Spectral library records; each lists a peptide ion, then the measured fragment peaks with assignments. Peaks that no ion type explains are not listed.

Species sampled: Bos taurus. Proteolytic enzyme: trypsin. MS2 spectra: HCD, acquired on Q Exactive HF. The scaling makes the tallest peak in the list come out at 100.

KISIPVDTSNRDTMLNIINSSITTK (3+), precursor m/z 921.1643
147.112 29 y1
214.191 19 a2
224.174 19 b2-H2O
228.134 24 int. LN
242.186 39 b2
248.160 17 y2
304.114 75 int. DTS
329.219 14 b3
349.208 38 y3
414.308 90 a4
424.290 23 b4-H2O
442.305 92 b4
750.403 19 y7
863.484 25 y8
915.474 17 precursor-NH3+++
1005.020 21 y18++
1038.536 20 b10-NH3
1150.577 23 b21++
1151.594 24 y21-H2O++
1160.598 100 y21++
1260.629 48 y23++
1317.176 24 y24++
1435.762 13 y13
Match confidence: 99%

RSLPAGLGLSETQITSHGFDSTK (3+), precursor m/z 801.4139
147.113 40 y1
335.192 60 y3
357.219 54 b3
582.336 25 b6
654.311 28 y6
661.323 19 y12++
695.425 39 b7
752.445 42 b8
773.373 32 y7-H2O
865.533 19 b9
878.402 28 y8
979.461 100 y9
1081.602 23 b11
1092.530 40 y10
1310.690 32 b13
Match confidence: 99%

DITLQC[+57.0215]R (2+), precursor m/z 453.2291
158.092 2 y1-NH3
175.119 10 y1
187.144 16 int. IT-CO
197.128 2 int. IT-H2O
201.123 100 a2
215.139 4 int. IT
229.118 14 b2
289.094 1 int. QC[+57.0215]
312.154 7 b3-H2O
318.121 3 y2-NH3
330.165 5 b3
335.150 7 y2
339.171 1 y5++
343.195 1 int. TLQ
445.196 2 y3-H2O
446.183 3 y3-NH3
463.207 28 y3
576.292 19 y4
660.314 3 y5-NH3
677.340 67 y5
Match confidence: 98%

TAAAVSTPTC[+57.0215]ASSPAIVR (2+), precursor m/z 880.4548
173.092 16 b2
175.119 17 y1
226.118 6 b3-H2O
242.148 6 int. AAV
244.129 46 b3
284.197 54 int. AIV
287.172 9 a4
297.155 14 b4-H2O
313.188 10 int. AAAV
315.166 60 b4
386.239 11 a5
396.222 8 b5-H2O
414.241 11 b5
483.253 6 b6-H2O
555.362 16 y5
584.302 9 b7-H2O
642.400 9 y6
800.455 6 y8
1158.594 100 y11
1259.631 19 y12
1302.618 12 b14
1346.681 47 y13
1445.739 6 y14
Match confidence: 99%

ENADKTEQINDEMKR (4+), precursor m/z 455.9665
158.093 15 y1-NH3
175.119 100 y1
217.631 12 y3++
226.082 65 b2-H2O
273.148 11 y4-H2O++
287.135 8 a3
297.120 9 b3-H2O
303.214 25 y2
396.688 32 y6++
434.256 38 y3
453.229 28 y7++
508.256 11 y8-H2O++
508.748 43 y8-NH3++
545.279 10 y4-H2O
563.299 45 y4
632.306 17 y10++
641.292 11 b6-H2O
660.313 14 y5-H2O
661.297 10 y5-NH3
678.329 95 y5
770.338 10 b7-H2O
775.342 21 y6-NH3
792.364 86 y6
905.452 13 y7
Match confidence: 99%